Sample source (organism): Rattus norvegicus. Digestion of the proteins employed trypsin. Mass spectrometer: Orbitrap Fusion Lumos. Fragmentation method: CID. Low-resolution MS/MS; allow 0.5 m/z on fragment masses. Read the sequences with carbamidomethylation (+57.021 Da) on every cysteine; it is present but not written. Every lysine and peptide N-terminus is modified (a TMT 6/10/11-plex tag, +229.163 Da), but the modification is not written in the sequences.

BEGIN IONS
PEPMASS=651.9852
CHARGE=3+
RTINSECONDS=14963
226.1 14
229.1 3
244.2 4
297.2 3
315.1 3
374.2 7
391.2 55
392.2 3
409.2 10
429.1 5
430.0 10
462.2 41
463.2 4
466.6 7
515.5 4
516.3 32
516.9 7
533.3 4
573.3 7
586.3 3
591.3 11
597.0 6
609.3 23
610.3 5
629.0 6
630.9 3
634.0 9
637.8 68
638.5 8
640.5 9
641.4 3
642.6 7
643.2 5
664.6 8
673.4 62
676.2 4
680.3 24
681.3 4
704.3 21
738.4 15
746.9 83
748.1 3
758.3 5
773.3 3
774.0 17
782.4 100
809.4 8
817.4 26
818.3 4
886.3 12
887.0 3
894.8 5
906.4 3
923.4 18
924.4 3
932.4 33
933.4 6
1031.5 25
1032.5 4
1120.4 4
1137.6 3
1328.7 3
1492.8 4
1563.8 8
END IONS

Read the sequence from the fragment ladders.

Precursor at m/z 651.9852 and 3+, hence neutral mass 1952.934 Da.

Beginning at water plus a proton (19.018), read the y ions from the C-terminus:
y ion 391.2: +372.2 = a gap consistent with W + W
y ion 462.2: +71.0 = A
y ion 609.3: +147.1 = F
y ion 680.3: +71.0 = A
y ion 809.4: +129.1 = E
y ion 923.4: +114.0 = N
y ion 1137.6: +214.2 = possibly D + V, or L/I + T
Difference between MH+ and the last y ion: 816.3 = a gap, not read here

The b-ion series, read from the N-terminus, with a start of 1.007 (one proton):
b ion 591.3: +590.3 = a gap, not read here
b ion 704.3: +113.0 = L/I
b ion 817.4: +113.1 = L/I
b ion 932.4: +115.0 = D
b ion 1031.5: +99.1 = V
b ion 1492.8: +461.3 = a gap, not read here
b ion 1563.8: +71.0 = A
Last b ion to MH+ minus water: 372.1 = a gap consistent with W + W

Partial sequence: [gap 590.3]LLDVNEAFA[gap 372.2]. Mass does not tell L from I, so L stands for either.

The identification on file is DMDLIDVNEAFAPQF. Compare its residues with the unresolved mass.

- (tmt)-DMD: calculated 590.257, observed 590.3
- PQF: calculated 372.180, observed 372.2
Calculated mass 1952.939 Da; observed 1952.934 Da.

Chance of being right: 99%
Peak identities:
  391.2 y3
  462.2 y4
  609.3 y5
  680.3 y6
  809.4 y7
  923.4 y8
  1137.6 y10
  591.3 b3
  704.3 b4
  817.4 b5
  409.2 b5²⁺
  932.4 b6
  1031.5 b7
  516.3 b7²⁺
  637.8 b9²⁺
  673.4 b10²⁺
  1492.8 b11
  746.9 b11²⁺
  1563.8 b12
  782.4 b12²⁺
  894.8 b14²⁺
  374.2 y3-NH3
  906.4 y8-NH3
  1328.7 b10-NH3
  886.3 b14-H2O²⁺ or b14-NH3²⁺
  392.2 y3 iso1
  463.2 y4 iso1
  610.3 y5 iso1
  681.3 y6 iso1
  818.3 b5 iso1
  924.4 y8 iso1
  933.4 b6 iso1
  1032.5 b7 iso1